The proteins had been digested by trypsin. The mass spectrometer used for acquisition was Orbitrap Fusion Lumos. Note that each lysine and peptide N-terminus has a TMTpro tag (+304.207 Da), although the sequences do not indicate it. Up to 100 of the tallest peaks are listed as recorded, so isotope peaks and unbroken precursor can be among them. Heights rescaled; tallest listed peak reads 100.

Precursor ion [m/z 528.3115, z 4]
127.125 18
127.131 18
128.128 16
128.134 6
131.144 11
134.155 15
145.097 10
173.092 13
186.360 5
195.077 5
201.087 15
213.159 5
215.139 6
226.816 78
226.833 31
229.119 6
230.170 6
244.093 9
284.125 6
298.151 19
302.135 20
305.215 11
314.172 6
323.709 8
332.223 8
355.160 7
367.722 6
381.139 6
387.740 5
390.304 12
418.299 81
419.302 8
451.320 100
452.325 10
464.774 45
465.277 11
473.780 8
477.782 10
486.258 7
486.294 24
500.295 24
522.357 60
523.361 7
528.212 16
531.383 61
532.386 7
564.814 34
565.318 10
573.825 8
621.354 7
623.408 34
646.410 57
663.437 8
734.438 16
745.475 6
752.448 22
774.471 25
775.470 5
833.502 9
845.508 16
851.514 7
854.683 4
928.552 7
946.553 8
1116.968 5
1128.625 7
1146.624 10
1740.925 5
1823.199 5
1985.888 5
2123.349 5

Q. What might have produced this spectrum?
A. LIDQATAEIVETAK (almost certain)

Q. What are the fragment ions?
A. 127.125 = reporter | 127.131 = reporter | 128.128 = reporter | 128.134 = reporter | 131.144 = reporter | 134.155 = reporter | 145.097 = internal-AT-CO | 173.092 = internal-AT | 201.087 = internal-AE | 213.159 = internal-IV | 229.119 = internal-ID | 244.093 = internal-DQ | 284.125 = internal-TAE-H2O | 302.135 = internal-TAE | 305.215 = tag ion | 314.172 = internal-AEI | 367.722 = y4-H2O++ | 390.304 = a1+ | 418.299 = b1+ | 419.302 = b1+ iso1 | 451.320 = y1+ | 452.325 = y1+ iso1 | 522.357 = y2+ | 523.361 = y2+ iso1 | 531.383 = b2+ | 532.386 = b2+ iso1 | 623.408 = y3+ | 646.410 = b3+ | 734.438 = y4-H2O+ | 752.448 = y4+ | 774.471 = b4+ | 775.470 = b4+ iso1 | 833.502 = y5-H2O+ | 845.508 = b5+ | 851.514 = y5+ | 928.552 = b6-H2O+ | 946.553 = b6+ | 1128.625 = b8-H2O+ | 1146.624 = b8+

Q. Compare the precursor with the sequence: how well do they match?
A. Expected m/z 528.3117; deviation -0.4 ppm.

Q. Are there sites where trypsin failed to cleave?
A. The peptide contains none.

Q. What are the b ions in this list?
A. b1, b2, b3, b4, b5, b6 and b8.

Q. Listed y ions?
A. y1, y2, y3, y4 and y5.